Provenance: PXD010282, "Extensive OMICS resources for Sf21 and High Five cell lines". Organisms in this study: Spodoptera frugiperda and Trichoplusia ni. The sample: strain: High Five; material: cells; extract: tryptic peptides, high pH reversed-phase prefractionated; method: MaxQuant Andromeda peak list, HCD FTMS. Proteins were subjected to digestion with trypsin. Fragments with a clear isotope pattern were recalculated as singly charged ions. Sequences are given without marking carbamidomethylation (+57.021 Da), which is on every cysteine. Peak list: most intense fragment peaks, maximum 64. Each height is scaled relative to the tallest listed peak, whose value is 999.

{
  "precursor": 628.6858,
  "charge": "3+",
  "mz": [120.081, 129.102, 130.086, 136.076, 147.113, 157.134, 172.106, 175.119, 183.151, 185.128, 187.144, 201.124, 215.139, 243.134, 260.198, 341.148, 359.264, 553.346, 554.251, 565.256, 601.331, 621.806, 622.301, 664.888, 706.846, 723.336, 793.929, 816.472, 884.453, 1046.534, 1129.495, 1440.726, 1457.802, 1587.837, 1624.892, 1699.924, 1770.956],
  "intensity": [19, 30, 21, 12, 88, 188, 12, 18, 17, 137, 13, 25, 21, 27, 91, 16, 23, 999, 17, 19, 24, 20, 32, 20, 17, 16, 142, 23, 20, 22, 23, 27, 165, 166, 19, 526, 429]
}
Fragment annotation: [(147.113, "y(1)"), (260.198, "y(2)"), (359.264, "y(3)"), (816.472, "y(7)"), (664.888, "y(11)++"), (1457.802, "y(12)"), (793.929, "y(13)++"), (1699.924, "y(14)"), (1770.956, "y(15)"), (185.128, "b(2)"), (129.102, "y(1)-H2O"), (130.086, "y(1)-NH3"), (157.134, "a(2)"), (187.144, "internal LT-CO"), (215.139, "internal LT"), (243.134, "internal LE")]
Potential peptides:
1) LALEENRELTEQVVLK 99%
Mods: none | Monoisotopic mass: 1883.0364 Da | Backbone bonds with an ion: 9 of 15 | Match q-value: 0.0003 | Measured neutral mass: 1883.036 Da | Stretches of unproven order: N6-L9, T10-V13